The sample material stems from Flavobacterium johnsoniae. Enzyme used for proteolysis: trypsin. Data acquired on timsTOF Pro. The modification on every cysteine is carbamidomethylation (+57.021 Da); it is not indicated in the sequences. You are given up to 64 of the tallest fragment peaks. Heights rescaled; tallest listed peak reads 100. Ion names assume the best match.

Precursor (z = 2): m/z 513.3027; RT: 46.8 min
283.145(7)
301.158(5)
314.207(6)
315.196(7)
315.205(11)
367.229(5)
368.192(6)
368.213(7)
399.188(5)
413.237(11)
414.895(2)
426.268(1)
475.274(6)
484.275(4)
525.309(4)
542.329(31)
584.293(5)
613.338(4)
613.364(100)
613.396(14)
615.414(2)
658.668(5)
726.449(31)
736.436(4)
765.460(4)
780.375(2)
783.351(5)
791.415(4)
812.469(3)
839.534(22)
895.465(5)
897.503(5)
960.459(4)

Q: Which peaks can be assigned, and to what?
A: 315.205: y3+ | 413.237: b4+ | 426.268: int LLAQ | 484.275: b5+ | 542.329: y5+ | 613.364: y6+ | 726.449: y7+ | 839.534: y8+

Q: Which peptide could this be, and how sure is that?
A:
#1 ADLLAQVPAK (confident, 99%)

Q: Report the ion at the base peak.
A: Identity of m/z 613.364: y6+ - the last 6 residues (AQVPAK), charge 1+.